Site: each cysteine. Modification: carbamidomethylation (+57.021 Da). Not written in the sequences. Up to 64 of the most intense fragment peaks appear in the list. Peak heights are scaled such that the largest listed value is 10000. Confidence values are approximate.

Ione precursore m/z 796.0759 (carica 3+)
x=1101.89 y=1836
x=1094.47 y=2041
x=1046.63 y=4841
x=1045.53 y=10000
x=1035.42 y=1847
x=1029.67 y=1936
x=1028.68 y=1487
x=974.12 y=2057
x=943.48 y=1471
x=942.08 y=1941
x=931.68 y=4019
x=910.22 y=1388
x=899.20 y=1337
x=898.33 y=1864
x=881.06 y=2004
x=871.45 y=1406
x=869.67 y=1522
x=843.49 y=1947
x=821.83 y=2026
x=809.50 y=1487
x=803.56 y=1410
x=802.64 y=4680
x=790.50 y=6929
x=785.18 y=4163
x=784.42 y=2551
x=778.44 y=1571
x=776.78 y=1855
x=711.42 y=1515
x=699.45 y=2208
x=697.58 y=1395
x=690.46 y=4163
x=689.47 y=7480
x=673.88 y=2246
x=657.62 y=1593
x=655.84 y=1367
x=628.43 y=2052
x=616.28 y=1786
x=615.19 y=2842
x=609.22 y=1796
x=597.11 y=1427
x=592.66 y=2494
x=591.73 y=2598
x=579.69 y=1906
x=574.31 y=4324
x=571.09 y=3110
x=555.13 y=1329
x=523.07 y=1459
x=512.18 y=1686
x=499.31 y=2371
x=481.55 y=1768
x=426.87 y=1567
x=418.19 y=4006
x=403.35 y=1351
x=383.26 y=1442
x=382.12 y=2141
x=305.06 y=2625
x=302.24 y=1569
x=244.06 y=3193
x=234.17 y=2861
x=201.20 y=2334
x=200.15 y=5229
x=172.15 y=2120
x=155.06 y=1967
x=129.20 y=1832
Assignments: y2 234.17, y3 305.06, y4 418.19, y6 574.31, y7 689.47, y8 802.64, y9 931.68, y10 1045.53, y21 2+ 1094.47, b2 200.15, b5 499.31, y1-H2O 129.20, b4-H2O 382.12, b8-NH3 809.50, a2 172.15, b11 2+ or y11 2+ 579.69, b12 2+ or y12 2+ 615.19, prec-H2O 3+ 790.50, y7 isotope 690.46, y8 isotope 803.56, y10 isotope 1046.63
Interpretation: QAAEVQKATDDAINEIDGVLASK (99%)
PTMs: none
Molecular formula: C100H168N28O39
Calculated monoisotopic mass: 2385.2023 Da
Explained intensity: 49%
Bonds covered: 10 of 22
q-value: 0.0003
Source protein: Ribosome-recycling factor (frr, A9W4H6)
Protein positions: 158-180
Protein's organism: Methylorubrum extorquens
Measured neutral mass: 2385.206 Da
Residues whose order the peaks leave open: Q1-A2, A3-V5, Q6-I13, G18-V19, S22-K23

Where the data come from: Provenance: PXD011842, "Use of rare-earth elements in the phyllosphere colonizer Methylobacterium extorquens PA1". Source species: Methylorubrum extorquens PA1. Sample details: strain: PA1; material: bacterial cells. Proteins were cut into peptides with trypsin. The instrument was Orbitrap Fusion, and the fragmentation method was HCD. Fragment tolerance: 0.5 m/z.